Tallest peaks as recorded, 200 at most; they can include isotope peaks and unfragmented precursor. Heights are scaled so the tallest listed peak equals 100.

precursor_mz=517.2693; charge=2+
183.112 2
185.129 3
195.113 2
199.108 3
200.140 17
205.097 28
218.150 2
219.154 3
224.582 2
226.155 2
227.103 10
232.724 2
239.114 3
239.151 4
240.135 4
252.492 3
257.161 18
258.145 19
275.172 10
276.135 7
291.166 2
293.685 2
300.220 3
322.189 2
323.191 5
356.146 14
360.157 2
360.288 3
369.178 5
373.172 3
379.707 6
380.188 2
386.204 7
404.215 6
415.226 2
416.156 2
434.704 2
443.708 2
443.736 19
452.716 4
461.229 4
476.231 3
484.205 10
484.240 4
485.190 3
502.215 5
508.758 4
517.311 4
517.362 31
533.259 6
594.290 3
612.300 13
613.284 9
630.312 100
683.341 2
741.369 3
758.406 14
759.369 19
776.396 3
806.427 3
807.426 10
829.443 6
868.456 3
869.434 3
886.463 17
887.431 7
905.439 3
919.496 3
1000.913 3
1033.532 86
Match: FGAKPEEQK
Posterior probability: 0.99
Alternative assignments: -
PTMs: none; Molecular formula: C46H72N12O15; Calculated mass: 1032.5240 Da; Backbone bonds with an ion: 8 of 8; Protein: Nucleoporin NSP1 (NSP1, P14907); Protein positions: 571-579; Protein's organism: Saccharomyces cerevisiae; Measured neutral mass: 1032.524 Da
Annotation: 199.108 = int(PE-CO) | 200.140 = int(AK) | 205.097 = b2 | 226.155 = int(KP) | 227.103 = int(PE) | 257.161 = y2-H2O | 258.145 = y2-NH3 | 275.172 = y2 | 276.135 = b3 | 356.146 = int(PEE) | 379.707 = y6++ | 380.188 = b7++ | 386.204 = y3-H2O | 404.215 = y3 | 415.226 = y7++ | 443.736 = y8++ | 484.205 = int(PEEQ) | 484.240 = int(KPEE) | 508.758 = parent-NH3++ | 533.259 = y4 | 612.300 = y5-H2O | 613.284 = y5-NH3 | 630.312 = y5 | 758.406 = y6 | 759.369 = b7 | 829.443 = y7 | 868.456 = y8-H2O | 869.434 = y8-NH3 | 886.463 = y8 | 887.431 = b8 | 1033.532 = parent

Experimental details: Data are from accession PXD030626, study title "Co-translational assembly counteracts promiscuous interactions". The biological material was derived from Saccharomyces cerevisiae. The sample: material: affinity pull-down eluate. Cleaved with trypsin. Recorded on Orbitrap Fusion Lumos. Charge deconvolution was applied to those fragments whose charge was readable.